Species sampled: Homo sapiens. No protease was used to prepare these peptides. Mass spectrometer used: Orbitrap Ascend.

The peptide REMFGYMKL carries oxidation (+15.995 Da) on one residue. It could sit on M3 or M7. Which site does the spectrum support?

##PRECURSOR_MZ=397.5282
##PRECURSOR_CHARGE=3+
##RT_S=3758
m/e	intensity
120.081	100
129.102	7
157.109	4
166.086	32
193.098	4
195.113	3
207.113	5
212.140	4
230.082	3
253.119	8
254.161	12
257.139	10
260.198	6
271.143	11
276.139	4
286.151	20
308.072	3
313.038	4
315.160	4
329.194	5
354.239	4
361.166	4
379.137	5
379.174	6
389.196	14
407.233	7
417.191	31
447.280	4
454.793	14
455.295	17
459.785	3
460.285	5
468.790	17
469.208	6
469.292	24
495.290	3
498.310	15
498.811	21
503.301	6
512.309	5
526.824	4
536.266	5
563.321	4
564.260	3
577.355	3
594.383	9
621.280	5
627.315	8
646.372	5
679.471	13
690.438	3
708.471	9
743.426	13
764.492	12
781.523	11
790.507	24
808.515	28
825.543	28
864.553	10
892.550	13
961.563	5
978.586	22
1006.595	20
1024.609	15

On the basis of y3 at 407.233, b3 at 417.191 and y5 at 627.315, the site that fits is M7, not M3. Localized to M7: REMFGYM[Oxidation]KL.

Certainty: firm
Assigned peaks:
y2: 260.198
y3: 407.233
y5: 627.315
b2: 286.151
b3: 417.191
b4: 564.260
b5: 621.280
y5-CH4SO: 563.321
a3: 389.196
a4: 536.266
imm. F: 120.081